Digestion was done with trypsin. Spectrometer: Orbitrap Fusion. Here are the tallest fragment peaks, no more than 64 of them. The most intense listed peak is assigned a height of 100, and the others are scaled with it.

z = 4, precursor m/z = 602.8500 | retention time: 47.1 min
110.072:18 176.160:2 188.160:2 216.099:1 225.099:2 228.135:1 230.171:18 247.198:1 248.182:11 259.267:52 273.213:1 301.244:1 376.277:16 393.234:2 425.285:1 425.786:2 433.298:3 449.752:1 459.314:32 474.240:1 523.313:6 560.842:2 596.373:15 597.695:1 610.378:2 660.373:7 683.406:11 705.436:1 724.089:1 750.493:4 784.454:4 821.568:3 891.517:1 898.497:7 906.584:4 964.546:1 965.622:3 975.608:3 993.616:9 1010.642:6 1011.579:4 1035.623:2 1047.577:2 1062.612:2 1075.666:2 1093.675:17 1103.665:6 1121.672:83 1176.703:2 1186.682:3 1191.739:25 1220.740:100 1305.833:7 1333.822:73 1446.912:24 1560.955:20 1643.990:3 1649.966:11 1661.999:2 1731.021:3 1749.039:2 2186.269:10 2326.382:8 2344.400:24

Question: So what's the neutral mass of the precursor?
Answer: It is 2407.371 Da, since (m/z − 1.00728) × 4 gives that value.

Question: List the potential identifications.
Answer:
1) [TMT6plex]-YK[TMT6plex]VGSQVIINTSHM[Oxidation]K[TMT6plex]: 0.90

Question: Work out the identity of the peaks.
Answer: Imm-H = 110.072 | internal-SQ = 216.099 | internal-SH = 225.099 | internal-QV = 228.135 | cleaved tag = 230.171 | y1 = 376.277 | b1 = 393.234 | b3++ = 425.285 | y2-CH4SO = 459.314 | y2 = 523.313 | y3-CH4SO = 596.373 | y3 = 660.373 | y4-CH4SO = 683.406 | b2 = 750.493 | y5-CH4SO = 784.454 | a3 = 821.568 | y6-CH4SO = 898.497 | b4 = 906.584 | a5 = 965.622 | b5-H2O = 975.608 | b5 = 993.616 | y7-CH4SO = 1011.579 | a6 = 1093.675 | b6-H2O = 1103.665 | b6 = 1121.672 | b7 = 1220.740 | a8 = 1305.833 | b8 = 1333.822 | b9 = 1446.912 | b10 = 1560.955 | b11-H2O = 1643.990 | b11 = 1661.999 | b12-H2O = 1731.021 | b12 = 1749.039